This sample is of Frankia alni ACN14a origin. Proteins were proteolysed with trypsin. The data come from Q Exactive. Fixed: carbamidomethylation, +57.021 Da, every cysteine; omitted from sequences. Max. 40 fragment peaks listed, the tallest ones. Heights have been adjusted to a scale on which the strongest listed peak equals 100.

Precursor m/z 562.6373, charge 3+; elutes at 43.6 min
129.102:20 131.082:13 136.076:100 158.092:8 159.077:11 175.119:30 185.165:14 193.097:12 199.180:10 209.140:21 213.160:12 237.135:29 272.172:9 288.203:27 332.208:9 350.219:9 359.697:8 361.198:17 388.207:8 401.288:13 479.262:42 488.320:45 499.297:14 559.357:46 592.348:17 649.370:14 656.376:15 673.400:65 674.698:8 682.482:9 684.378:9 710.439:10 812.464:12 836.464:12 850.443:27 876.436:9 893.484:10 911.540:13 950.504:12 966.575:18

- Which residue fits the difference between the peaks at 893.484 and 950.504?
  A gap of 57.020 fits glycine (G), residue mass 57.021.

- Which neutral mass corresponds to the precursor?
  Multiplying (m/z − 1.00728) by 3 gives a neutral mass of 1684.890 Da.

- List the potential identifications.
  HVLEIGSGGYNASLLR - high, 99%

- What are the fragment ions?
  int AS-CO 131.082 | immonium Y 136.076 | y1-NH3 158.092 | int AS 159.077 | y1 175.119 | int VL-CO 185.165 | a2 209.140 | int VL 213.160 | b2 237.135 | y2 288.203 | b3-H2O 332.208 | b3 350.219 | b7-H2O²⁺ 359.697 | b8-H2O²⁺ 388.207 | y3 401.288 | b4 479.262 | y4 488.320 | y5 559.357 | b5 592.348 | b6 649.370 | y6-NH3 656.376 | y6 673.400 | y7 836.464 | b9 850.443 | y8 893.484 | y9 950.504